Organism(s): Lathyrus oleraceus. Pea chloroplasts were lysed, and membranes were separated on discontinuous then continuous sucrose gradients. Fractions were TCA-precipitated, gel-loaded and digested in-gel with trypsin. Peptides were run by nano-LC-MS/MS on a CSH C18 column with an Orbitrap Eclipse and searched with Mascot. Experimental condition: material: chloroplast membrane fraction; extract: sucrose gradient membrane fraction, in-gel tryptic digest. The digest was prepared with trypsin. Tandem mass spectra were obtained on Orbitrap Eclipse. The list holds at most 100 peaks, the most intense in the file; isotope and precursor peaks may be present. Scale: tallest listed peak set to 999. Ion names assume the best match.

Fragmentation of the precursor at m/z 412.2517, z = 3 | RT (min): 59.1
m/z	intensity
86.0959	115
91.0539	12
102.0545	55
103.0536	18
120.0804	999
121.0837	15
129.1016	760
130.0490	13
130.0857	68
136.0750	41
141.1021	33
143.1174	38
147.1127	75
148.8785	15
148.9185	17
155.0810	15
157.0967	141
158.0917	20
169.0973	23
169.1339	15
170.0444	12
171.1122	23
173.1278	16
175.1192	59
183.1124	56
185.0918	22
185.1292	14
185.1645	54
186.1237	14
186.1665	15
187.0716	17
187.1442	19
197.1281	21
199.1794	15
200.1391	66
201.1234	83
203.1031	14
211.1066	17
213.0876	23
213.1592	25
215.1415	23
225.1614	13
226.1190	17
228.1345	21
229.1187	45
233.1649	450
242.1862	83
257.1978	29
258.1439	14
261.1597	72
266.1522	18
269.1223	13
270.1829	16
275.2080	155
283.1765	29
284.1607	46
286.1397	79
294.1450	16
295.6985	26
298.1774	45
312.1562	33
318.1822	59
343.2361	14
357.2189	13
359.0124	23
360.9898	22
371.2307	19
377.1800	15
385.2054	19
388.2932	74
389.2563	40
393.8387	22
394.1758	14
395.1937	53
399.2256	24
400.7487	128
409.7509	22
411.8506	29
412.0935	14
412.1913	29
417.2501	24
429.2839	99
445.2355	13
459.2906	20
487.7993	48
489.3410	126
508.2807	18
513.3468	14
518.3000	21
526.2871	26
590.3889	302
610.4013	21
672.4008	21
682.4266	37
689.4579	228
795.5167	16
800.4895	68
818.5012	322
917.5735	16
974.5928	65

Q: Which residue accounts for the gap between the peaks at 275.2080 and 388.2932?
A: Gap 113.0852: leucine or isoleucine (L/I), residue mass 113.0841.

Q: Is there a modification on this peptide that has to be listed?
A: None.

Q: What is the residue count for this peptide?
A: 11 residues.

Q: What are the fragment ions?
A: 147.1127 is y1 | 275.2080 is y2 | 388.2932 is y3 | 489.3410 is y4 | 590.3889 is y5 | 295.6985 is y5++ | 689.4579 is y6 | 818.5012 is y7 | 409.7509 is y7++ | 917.5735 is y8 | 459.2906 is y8++ | 974.5928 is y9 | 487.7993 is y9++ | 261.1597 is b2 | 318.1822 is b3 | 417.2501 is b4 | 129.1016 is y1-H2O | 130.0857 is y1-NH3 | 257.1978 is y2-H2O | 800.4895 is y7-H2O | 400.7487 is y7-H2O++ | 233.1649 is a2 | 389.2563 is a4 | 143.1174 is LG-CO internal | 157.0967 is GV internal | 171.1122 is LG internal | 173.1278 is VT-CO internal | 183.1124 is VT-H2O internal | 185.0918 is TT-H2O internal | 187.1442 is TL-CO internal | 197.1281 is TL-H2O internal | 201.1234 is VT internal | 203.1031 is TT internal | 211.1066 is VE-H2O internal | 215.1415 is TL internal | 229.1187 is VE internal | 242.1862 is LK internal | 270.1829 is LGV internal | 286.1397 is GVE internal | 343.2361 is TLK internal | 399.2256 is LGVE internal | 86.0959 is Imm-L/I | 102.0545 is Imm-E | 120.0804 is Imm-F | 121.0837 is Imm-F isotope

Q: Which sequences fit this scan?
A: FLGVEVTTLKK
Est. probability: 0.99

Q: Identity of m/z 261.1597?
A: m/z 261.1597 corresponds to b2, i.e. the first 2 residues (FL), charge 1+.